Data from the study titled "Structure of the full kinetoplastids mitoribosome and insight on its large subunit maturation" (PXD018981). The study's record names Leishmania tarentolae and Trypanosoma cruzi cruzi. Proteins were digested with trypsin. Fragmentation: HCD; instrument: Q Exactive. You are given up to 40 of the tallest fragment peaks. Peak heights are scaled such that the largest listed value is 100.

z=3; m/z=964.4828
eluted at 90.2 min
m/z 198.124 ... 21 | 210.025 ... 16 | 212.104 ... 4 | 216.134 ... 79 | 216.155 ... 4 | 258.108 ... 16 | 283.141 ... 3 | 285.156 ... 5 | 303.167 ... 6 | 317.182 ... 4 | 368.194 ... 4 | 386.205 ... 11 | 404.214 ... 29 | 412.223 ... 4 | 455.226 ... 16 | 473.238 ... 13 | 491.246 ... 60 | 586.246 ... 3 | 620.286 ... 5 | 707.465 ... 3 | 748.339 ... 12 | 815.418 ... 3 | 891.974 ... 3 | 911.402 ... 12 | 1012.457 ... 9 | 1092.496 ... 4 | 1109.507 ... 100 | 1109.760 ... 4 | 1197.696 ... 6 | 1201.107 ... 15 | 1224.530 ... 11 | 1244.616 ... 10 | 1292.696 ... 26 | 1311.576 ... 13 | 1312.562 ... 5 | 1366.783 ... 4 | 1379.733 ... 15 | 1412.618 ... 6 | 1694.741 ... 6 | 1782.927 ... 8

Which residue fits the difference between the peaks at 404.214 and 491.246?
Difference 87.032, in line with serine (S) (residue mass 87.032).

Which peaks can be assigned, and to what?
{"y5": 620.29, "y6": 748.34, "y7": 911.40, "y8": 1012.46, "y9": 1109.51, "y10": 1224.53, "y11": 1311.58, "y12": 1412.62, "y15": 1694.74, "y22^2": 1244.62, "b4": 404.21, "b5": 491.25, "b8": 815.42, "b11": 1197.70, "b17": 1782.93, "b17^2": 891.97, "b22^2": 1201.11, "y9-17": 1092.50, "b3-18": 258.11, "b4-18": 386.21, "b5-18": 473.24, "internal SK-18": 198.12, "internal PN": 212.10, "internal SK": 216.13, "internal PAN": 283.14, "internal SKS-18": 285.16, "internal SKS": 303.17, "internal TSK": 317.18, "internal PANTSD": 586.25}

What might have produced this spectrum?
STSKSPNILRLPANTSDPTYQENMAR (99%)